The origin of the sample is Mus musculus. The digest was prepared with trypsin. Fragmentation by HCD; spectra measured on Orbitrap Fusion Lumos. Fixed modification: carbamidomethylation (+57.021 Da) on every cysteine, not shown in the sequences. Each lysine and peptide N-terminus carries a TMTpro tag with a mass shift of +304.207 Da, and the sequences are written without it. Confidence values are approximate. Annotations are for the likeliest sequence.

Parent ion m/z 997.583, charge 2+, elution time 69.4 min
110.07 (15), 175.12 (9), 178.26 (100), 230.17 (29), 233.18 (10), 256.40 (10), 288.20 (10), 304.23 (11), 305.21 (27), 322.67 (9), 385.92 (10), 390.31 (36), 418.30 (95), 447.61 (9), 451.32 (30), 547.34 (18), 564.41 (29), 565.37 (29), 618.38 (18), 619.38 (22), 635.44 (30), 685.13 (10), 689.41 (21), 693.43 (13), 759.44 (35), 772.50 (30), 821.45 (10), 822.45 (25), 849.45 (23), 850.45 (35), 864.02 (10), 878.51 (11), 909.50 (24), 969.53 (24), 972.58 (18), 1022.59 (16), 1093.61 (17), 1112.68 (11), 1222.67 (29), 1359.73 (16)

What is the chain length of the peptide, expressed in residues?
The peptide is 12 residues long.

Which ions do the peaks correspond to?
Imm-H 110.07; cleaved tag 305.21; a(1) 390.31; b(1) 418.30; y(1) 451.32; y(2) 564.41; b(2) 565.37; y(3) 635.44; b(3) 693.43; y(4) 772.50; b(5) 909.50; y(6) 972.58; b(6) 1022.59; b(8) 1222.67; b(9) 1359.73

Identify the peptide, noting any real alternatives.
1. IFQTDIAEHALK (confidence 0.99)

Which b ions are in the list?
b1, b2, b3, b5, b6, b8 and b9.